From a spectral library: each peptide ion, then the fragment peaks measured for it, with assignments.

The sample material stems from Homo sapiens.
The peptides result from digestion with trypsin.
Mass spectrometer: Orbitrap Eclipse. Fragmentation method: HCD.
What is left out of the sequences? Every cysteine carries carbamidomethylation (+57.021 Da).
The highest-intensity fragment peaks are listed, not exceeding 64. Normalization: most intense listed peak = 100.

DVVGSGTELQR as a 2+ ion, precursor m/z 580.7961
847.438 = 100% "y(8)+"
570.334 = 42%
885.473 = 35%
216.098 = 31%
785.405 = 25%
129.102 = 24%
884.471 = 24%
1013.534 = 21%
790.415 = 20% "y(7)+"
672.320 = 19%
857.477 = 19%
147.112 = 14%
784.401 = 14%
258.141 = 13%
571.809 = 13%
856.480 = 12%
946.500 = 12% "y(9)+"
671.314 = 11%
287.172 = 11%
883.469 = 11%
187.107 = 10% "a(2)+"
257.159 = 10%
159.076 = 9%
733.398 = 9%
215.102 = 8% "b(2)+"
758.412 = 8%
757.407 = 8%
130.086 = 7%
481.730 = 7%
136.076 = 7%
1003.535 = 7%
175.119 = 7% "y(1)+"
855.484 = 6%
985.548 = 6%
449.733 = 5%
239.151 = 5%
756.416 = 5%
670.320 = 5%
275.171 = 5%
452.272 = 5%
1012.542 = 4%
783.405 = 4%
761.398 = 4%
303.175 = 4% "y(2)+"
703.375 = 4% "y(6)+"
322.138 = 4%
142.086 = 3%
240.134 = 3%
986.536 = 3%
1031.562 = 3%
157.096 = 3%
984.520 = 3%
696.352 = 3%
120.081 = 3%
648.315 = 3%
571.324 = 3%
898.478 = 3%
564.280 = 3%
229.017 = 3%
829.430 = 2% "y(8)-H2O+"
825.375 = 2%
532.292 = 2%
530.235 = 2%
655.298 = 2%
How sure: confident